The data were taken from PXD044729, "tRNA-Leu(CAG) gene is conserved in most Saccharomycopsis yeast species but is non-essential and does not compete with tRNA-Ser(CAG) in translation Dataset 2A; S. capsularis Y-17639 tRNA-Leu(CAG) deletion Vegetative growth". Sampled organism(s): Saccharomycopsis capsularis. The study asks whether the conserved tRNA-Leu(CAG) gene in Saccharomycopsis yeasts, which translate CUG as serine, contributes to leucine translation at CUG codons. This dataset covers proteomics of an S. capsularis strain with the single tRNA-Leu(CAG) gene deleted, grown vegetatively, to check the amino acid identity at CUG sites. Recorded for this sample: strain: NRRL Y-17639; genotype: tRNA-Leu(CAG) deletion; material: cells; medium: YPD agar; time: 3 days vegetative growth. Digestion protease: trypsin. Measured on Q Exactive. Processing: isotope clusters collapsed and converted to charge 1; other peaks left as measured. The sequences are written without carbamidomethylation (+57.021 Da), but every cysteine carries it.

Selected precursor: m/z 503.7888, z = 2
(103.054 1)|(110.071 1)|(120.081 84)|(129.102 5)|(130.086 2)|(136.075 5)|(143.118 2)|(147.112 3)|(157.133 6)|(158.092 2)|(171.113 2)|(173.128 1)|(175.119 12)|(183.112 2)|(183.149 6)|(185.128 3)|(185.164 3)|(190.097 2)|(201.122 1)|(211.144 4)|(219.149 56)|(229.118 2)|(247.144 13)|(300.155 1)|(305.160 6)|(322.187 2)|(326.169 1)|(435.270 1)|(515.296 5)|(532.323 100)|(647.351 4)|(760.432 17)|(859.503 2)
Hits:
  FVLDPIFR (0.99)
Modifications: none; Molecular formula: C50H75N11O11; Theoretical neutral mass: 1005.5648 Da; Mass error: -1.7 ppm; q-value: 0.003; Peptide ends: one end was not made by the enzyme
What each peak is:
y1 +R	175.119
y2 +F	322.187
y3 +I	435.270
y4 +P	532.323
y5 +D	647.351
y6 +L	760.432
y7 +V	859.503
b2 +FV	247.144
y1-NH3	158.092
y2-NH3	305.160
y4-NH3	515.296
a2	219.149
int PI-CO	183.149
int LD-CO	201.122
int PI	211.144
int LD	229.118
int LDP	326.169
F immonium	120.081